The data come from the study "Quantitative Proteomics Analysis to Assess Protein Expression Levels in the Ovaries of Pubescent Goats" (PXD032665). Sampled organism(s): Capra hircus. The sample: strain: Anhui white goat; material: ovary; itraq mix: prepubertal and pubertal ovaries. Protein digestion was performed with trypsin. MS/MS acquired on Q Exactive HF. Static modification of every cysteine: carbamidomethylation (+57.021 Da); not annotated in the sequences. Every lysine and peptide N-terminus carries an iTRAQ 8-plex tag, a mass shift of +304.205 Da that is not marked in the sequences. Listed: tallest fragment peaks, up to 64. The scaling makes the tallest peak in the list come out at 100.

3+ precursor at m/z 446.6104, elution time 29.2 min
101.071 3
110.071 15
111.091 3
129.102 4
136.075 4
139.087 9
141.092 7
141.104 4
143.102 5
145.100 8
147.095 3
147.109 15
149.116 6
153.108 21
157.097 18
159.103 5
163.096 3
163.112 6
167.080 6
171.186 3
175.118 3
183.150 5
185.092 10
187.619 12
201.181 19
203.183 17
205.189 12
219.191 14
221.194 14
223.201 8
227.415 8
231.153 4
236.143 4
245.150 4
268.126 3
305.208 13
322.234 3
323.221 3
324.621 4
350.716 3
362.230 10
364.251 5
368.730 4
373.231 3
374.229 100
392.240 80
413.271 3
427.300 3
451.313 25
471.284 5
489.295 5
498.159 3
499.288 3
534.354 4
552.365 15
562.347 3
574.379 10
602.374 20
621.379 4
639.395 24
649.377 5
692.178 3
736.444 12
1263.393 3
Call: SPLPSTK (firm)
Calculated monoisotopic mass: 1336.8176 Da | Precursor error: -6.1 ppm | Cleavages seen: 6 of 6 | Measured neutral mass: 1336.809 Da | Stretches of unproven order: none
Identified fragments:
whole tag	305.208
a1	364.251
y4++	368.730
b1	392.240
y1	451.313
b2-H2O	471.284
b2	489.295
y2-H2O	534.354
y2	552.365
a3	574.379
b3	602.374
y3-H2O	621.379
y3	639.395
y4	736.444